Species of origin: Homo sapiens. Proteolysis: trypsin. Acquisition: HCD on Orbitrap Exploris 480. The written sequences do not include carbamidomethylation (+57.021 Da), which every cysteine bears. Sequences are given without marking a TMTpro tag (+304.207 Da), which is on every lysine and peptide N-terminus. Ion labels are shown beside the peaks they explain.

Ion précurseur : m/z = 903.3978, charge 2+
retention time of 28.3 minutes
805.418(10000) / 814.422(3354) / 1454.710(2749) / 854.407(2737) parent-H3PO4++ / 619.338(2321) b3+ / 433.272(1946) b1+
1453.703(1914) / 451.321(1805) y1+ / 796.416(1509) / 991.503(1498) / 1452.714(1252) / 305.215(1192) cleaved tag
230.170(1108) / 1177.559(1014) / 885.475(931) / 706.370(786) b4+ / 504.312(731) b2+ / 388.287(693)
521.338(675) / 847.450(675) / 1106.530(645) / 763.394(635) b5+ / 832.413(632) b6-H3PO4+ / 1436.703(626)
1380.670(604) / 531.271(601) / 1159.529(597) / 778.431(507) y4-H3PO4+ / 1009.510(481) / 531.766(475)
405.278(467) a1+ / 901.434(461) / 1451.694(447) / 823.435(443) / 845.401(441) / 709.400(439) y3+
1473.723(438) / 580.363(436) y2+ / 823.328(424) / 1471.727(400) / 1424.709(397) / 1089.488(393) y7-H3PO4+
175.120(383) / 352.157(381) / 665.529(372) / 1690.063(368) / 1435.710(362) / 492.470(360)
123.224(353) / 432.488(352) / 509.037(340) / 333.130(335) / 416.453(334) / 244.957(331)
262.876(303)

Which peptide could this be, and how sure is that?
QADSGS[Phospho]S[Phospho]EEK
Confidence: 99%
Alternatives: none found

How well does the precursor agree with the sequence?
The calculated m/z comes out at 903.3962, for an error of +1.8 ppm.

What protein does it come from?
Osteopontin (SPP1, P10451), residues 21 to 30.

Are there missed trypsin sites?
Zero missed sites.